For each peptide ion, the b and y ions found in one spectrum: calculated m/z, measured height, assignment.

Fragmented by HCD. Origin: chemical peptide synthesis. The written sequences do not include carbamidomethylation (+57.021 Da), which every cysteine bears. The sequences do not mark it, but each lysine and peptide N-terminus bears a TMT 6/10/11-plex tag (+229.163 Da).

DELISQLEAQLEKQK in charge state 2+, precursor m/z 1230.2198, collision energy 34
345.197[42] [b1+]
376.276[84] [y1+]
474.240[58] [b2+]
504.334[21] [y2+]
587.324[93] [b3+]
700.408[100] [b4+]
772.974[9] [y9++]
787.440[42] [b5+]
837.004[9] [y10++]
861.592[53] [y3+]
880.520[35] [y11++]
915.498[47] [b6+]
937.062[14] [y12++]
990.635[33] [y4+]
993.604[12] [y13++]
1028.583[40] [b7+]
1042.586[14] [b14++]
1058.125[33] [y14++]
1103.719[30] [y5+]
1157.625[37] [b8+]
1228.662[21] [b9+]
1231.777[23] [y6+]
1302.815[40] [y7+]
1356.721[19] [b10+]
1431.857[14] [y8+]
1760.032[14] [y11+]

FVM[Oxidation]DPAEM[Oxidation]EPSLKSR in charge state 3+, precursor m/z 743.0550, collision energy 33
366.750[7] [y4++]
377.239[23] [b1+]
458.793[83] [y6++]
476.307[17] [b2+]
523.314[7] [y7++]
596.831[10] [y8++]
623.342[3] [b3+]
738.369[70] [b4+]
745.398[100] [y11++]
906.459[3] [b6+]
916.578[20] [y6+]
1035.502[10] [b7+]
1045.620[3] [y7+]

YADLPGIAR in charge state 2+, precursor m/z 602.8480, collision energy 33
175.119[33] [y1+]
246.156[3] [y2+]
393.234[13] [b1+]
416.262[2] [y4+]
464.271[8] [b2+]
513.314[15] [y5+]
579.298[100] [b3+]
626.398[99] [y6+]
692.382[36] [b4+]
741.425[6] [y7+]
789.434[2] [b5+]
812.462[19] [y8+]
846.456[31] [b6+]
959.540[15] [b7+]
1030.577[13] [b8+]

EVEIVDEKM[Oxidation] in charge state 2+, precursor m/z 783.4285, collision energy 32
166.053[2] [y1+]
359.213[55] [b1+]
458.281[35] [b2+]
523.311[8] [y2+]
587.324[80] [b3+]
652.354[27] [y3+]
700.408[56] [b4+]
700.906[61] [b8++]
767.381[12] [y4+]
799.476[41] [b5+]
866.449[15] [y5+]
914.503[100] [b6+]
979.533[9] [y6+]
1043.546[33] [b7+]
1108.576[12] [y7+]
1207.644[11] [y8+]

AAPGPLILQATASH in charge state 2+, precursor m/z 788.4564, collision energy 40
156.077[100] [y1+]
243.109[45] [y2+]
301.207[46] [b1+]
314.146[13] [y3+]
372.244[71] [b2+]
415.194[9] [y4+]
469.297[4] [b3+]
486.231[6] [y5+]
526.319[52] [b4+]
623.371[3] [b5+]
727.373[2] [y7+]
736.456[73] [b6+]
849.540[37] [b7+]
962.624[12] [b8+]
1090.682[5] [b9+]
1161.719[3] [b10+]
1262.767[1] [b11+]

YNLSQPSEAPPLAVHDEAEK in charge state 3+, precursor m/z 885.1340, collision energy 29
376.276[22] [y1+]
393.234[7] [b1+]
479.246[33] [y6++]
505.318[11] [y2+]
507.276[15] [b2+]
528.780[7] [y7++]
564.298[7] [y8++]
576.355[19] [y3+]
620.361[19] [b3+]
669.367[7] [y10++]
705.398[30] [y4+]
707.393[26] [b4+]
717.893[93] [y11++]
753.412[7] [y12++]
820.425[48] [y5+]
835.451[100] [b5+]
909.975[7] [y15++]
957.484[63] [y6+]
1019.536[7] [b7+]
1056.552[30] [y7+]
1127.589[15] [y8+]
1148.578[37] [b8+]
1219.616[81] [b9+]
1240.673[7] [y9+]
1337.726[22] [y10+]
1434.779[26] [y11+]
1597.842[7] [b13+]
1696.911[7] [b14+]

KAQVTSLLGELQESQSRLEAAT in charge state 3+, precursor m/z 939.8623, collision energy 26
120.066[4] [y1+]
191.103[7] [y2+]
262.140[7] [y3+]
391.182[6] [y4+]
393.766[4] [b3++]
443.300[9] [b4++]
493.824[9] [b5++]
504.266[6] [y5+]
537.340[17] [b6++]
593.882[61] [b7++]
610.299[2] [y11++]
650.424[100] [b8++]
660.367[9] [y6+]
666.841[4] [y12++]
678.934[28] [b9++]
743.456[76] [b10++]
747.400[15] [y7+]
799.998[65] [b11++]
816.415[2] [y15++]
864.027[48] [b12++]
875.458[7] [y8+]
885.592[2] [b4+]
928.548[44] [b13++]
962.490[24] [y9+]
972.064[13] [b14++]
986.640[2] [b5+]
1036.094[11] [b15++]
1079.610[6] [b16++]
1091.533[19] [y10+]
1157.660[11] [b17++]
1186.756[2] [b7+]
1214.202[9] [b18++]
1219.591[17] [y11+]
1278.724[13] [b19++]
1299.840[4] [b8+]
1314.242[6] [b20++]
1332.675[7] [y12+]
1461.718[2] [y13+]
1518.740[13] [y14+]
1631.823[2] [y15+]

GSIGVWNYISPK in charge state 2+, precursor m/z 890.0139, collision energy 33
374.224[21] [b2+]
376.276[29] [y1+]
473.328[100] [y2+]
487.308[21] [b3+]
544.329[29] [b4+]
560.361[64] [y3+]
643.398[43] [b5+]
673.445[14] [y4+]
829.477[14] [b6+]
836.508[7] [y5+]
943.520[21] [b7+]
950.551[7] [y6+]
1106.583[21] [b8+]
1136.630[14] [y7+]
1219.667[21] [b9+]
1306.699[21] [b10+]

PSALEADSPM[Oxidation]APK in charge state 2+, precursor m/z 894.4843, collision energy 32
376.276[11] [y1+]
414.255[11] [b2+]
473.328[100] [y2+]
485.292[22] [b3+]
544.366[19] [y3+]
598.376[22] [b4+]
727.419[26] [b5+]
788.454[11] [y5+]
798.456[11] [b6+]
875.486[19] [y6+]
913.483[59] [b7+]
1000.515[22] [b8+]
1061.550[4] [y8+]

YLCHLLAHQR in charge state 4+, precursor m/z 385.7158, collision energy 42
175.119[55] [y1+]
220.622[37] [y3++]
256.140[9] [y4++]
292.172[1] [y7+++]
303.178[52] [y2+]
312.682[4] [y5++]
393.234[100] [b1+]
402.207[12] [b4++]
440.236[18] [y3+]
506.318[30] [b2+]
511.274[24] [y4+]
624.358[20] [y5+]
666.348[29] [b3+]
737.442[9] [y6+]
803.407[4] [b4+]

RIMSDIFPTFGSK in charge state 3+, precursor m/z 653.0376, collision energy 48
193.639[4] [b1++]
315.702[2] [b3++]
359.218[3] [b4++]
376.276[11] [y1+]
386.271[7] [b1+]
416.731[100] [b5++]
463.308[8] [y2+]
473.273[3] [b6++]
520.329[20] [y3+]
546.807[1] [b7++]
667.398[9] [y4+]
717.428[2] [b4+]
768.445[5] [y5+]
832.455[25] [b5+]
865.498[3] [y6+]
945.539[2] [b6+]

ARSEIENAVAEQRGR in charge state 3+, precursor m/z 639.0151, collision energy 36
175.119[29] [y1+]
194.624[3] [y3++]
229.158[5] [b2++]
232.140[26] [y2+]
258.654[86] [y4++]
272.674[2] [b3++]
301.207[5] [b1+]
337.195[37] [b4++]
358.694[16] [y6++]
388.242[3] [y3+]
393.737[9] [b5++]
408.228[13] [y7++]
443.746[14] [y8++]
457.308[6] [b2+]
458.258[50] [b6++]
500.768[60] [y9++]
515.280[100] [b7++]
516.300[20] [y4+]
550.799[93] [b8++]
565.289[6] [y10++]
600.333[66] [b9++]
621.831[29] [y11++]
635.851[34] [b10++]
645.343[11] [y5+]
673.383[10] [b4+]
700.373[33] [b11++]
716.380[33] [y6+]
729.868[15] [y13++]
764.402[5] [b12++]
786.467[3] [b5+]
807.919[3] [y14++]
815.448[10] [y7+]
842.452[7] [b13++]
870.963[28] [b14++]
886.485[4] [y8+]
915.510[15] [b6+]
1000.528[4] [y9+]
1029.553[9] [b7+]
1100.590[9] [b8+]
1199.658[2] [b9+]
1399.738[7] [b11+]

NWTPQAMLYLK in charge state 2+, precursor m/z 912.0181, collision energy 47
344.213[100] [b1+]
376.276[28] [y1+]
489.360[14] [y2+]
530.292[29] [b2+]
631.340[23] [b3+]
652.423[10] [y3+]
765.507[4] [y4+]
856.451[6] [b5+]
896.548[1] [y5+]
927.489[5] [b6+]
967.585[2] [y6+]
1058.529[1] [b7+]

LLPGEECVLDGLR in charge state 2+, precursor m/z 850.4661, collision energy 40
175.119[32] [y1+]
288.203[2] [y2+]
343.254[85] [b1+]
345.224[100] [y3+]
456.338[34] [b2+]
460.251[4] [y4+]
573.336[3] [y5+]
610.413[3] [b4+]
672.404[3] [y6+]
739.455[7] [b5+]
832.435[5] [y7+]
868.498[6] [b6+]
961.477[5] [y8+]
1028.528[5] [b7+]
1090.520[1] [y9+]
1127.597[1] [b8+]
1147.541[4] [y10+]
1244.594[17] [y11+]
1357.678[3] [y12+]
1525.813[1] [b12+]